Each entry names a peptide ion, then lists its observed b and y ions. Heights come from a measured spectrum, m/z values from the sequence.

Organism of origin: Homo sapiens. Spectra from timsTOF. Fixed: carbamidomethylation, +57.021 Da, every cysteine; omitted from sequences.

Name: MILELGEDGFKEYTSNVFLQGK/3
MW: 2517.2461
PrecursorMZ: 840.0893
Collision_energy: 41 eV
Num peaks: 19
245.132 71 b2
332.193 37 y3
346.211 36 y6^2
358.216 19 b3
445.277 100 y4
487.258 82 b4
592.345 15 y5
600.343 18 b5
681.834 19 b12^2
691.414 54 y6
763.366 35 b13^2
805.457 60 y7
901.434 15 b8
931.452 48 y16^2
959.963 36 y17^2
993.536 25 y9
1016.505 52 y18^2
1081.026 90 y19^2
1137.568 21 y20^2

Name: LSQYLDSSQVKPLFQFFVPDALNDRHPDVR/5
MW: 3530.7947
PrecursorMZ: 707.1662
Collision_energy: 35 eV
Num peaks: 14
274.187 84 y2
486.267 78 y4
596.813 64 y10^2
605.329 90 b5
623.326 36 y5
654.326 76 y11^2
702.853 46 y12^2
720.356 23 b6
730.393 56 b13^2
752.387 24 y13^2
779.427 62 y6
803.927 93 b14^2
825.921 100 y14^2
899.455 64 y15^2

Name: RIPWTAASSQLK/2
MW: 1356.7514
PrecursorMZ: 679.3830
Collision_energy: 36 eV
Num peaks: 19
260.197 59 y2
270.192 48 b2
388.255 76 y3
475.287 64 y4
553.325 70 b4
562.320 100 y5
633.357 67 y6
654.372 55 b5
704.394 73 y7
725.409 89 b6
796.446 54 b7
805.441 39 y8
883.478 63 b8
970.510 88 b9
991.521 12 y9
1088.573 39 y10
1098.569 90 b10
1201.658 32 y11
1211.653 32 b11

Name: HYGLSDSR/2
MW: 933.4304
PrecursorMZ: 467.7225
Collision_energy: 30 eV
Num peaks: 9
301.130 20 b2
358.151 32 b3
464.210 13 y4
471.235 13 b4
558.267 20 b5
577.294 21 y5
634.315 100 y6
673.294 6 b6
797.379 27 y7

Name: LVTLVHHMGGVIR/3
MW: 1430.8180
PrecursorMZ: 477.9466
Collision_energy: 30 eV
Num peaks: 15
332.213 11 b6^2
385.211 24 y7^2
444.293 27 y4
453.740 40 y8^2
501.314 3 y5
503.274 27 y9^2
526.360 5 b5
559.816 16 y10^2
610.340 27 y11^2
629.360 3 b12^2
632.355 38 y6
659.874 8 y12^2
769.414 100 y7
906.473 20 y8
1005.541 13 y9

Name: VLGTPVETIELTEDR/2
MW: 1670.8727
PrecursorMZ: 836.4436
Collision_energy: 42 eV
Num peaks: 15
213.160 15 b2
270.181 81 b3
290.146 42 y2
371.229 100 b4
468.282 57 b5
520.236 25 y4
633.320 38 y5
762.363 43 y6
875.447 44 y7
976.495 52 y8
1105.537 33 y9
1253.699 11 b12
1301.658 16 y11
1402.706 26 y12
1459.728 21 y13

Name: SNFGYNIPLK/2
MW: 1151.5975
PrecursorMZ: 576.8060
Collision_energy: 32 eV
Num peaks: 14
202.082 36 b2
260.197 13 y2
349.151 12 b3
357.250 100 y3
406.172 16 b4
470.334 40 y4
569.235 12 b5
584.377 64 y5
683.278 9 b6
747.440 57 y6
796.362 16 b7
804.461 59 y7
893.415 6 b8
951.530 57 y8

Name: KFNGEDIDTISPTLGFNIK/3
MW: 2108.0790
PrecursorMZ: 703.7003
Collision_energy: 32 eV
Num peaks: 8
445.261 100 y8^2
488.777 53 y9^2
521.308 46 y4
578.330 15 y5
691.414 28 y6
889.514 48 y8
919.416 59 b8
976.546 10 y9

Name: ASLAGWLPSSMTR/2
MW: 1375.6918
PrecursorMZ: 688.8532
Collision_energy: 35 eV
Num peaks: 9
343.198 13 b4
400.219 21 b5
494.239 28 y4
586.298 13 b6
678.324 100 y6
791.408 14 y7
977.487 8 y8
1034.509 35 y9
1105.546 17 y10

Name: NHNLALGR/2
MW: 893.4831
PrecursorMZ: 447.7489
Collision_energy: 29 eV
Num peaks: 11
232.140 16 y2
252.109 32 b2
345.224 13 y3
366.152 21 b3
416.262 17 y4
479.236 8 b4
529.346 60 y5
550.273 14 b5
643.389 100 y6
663.357 7 b6
780.448 8 y7

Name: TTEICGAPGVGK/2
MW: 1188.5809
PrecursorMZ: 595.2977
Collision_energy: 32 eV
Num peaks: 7
445.229 19 b4
457.277 100 y5
585.336 35 y7
745.366 55 y8
858.450 38 y9
987.493 9 y10
1088.541 20 y11

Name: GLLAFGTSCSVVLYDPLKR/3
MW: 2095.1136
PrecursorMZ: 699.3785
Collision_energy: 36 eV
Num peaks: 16
284.197 36 b3
355.234 23 b4
513.351 100 y4
628.378 23 y5
675.366 36 y11^2
791.441 31 y6
797.917 27 y14^2
871.451 21 y15^2
904.525 20 y7
906.969 16 y16^2
963.511 19 y17^2
1003.594 61 y8
1102.662 4 y9
1189.694 32 y10
1349.725 20 y11
1436.757 22 y12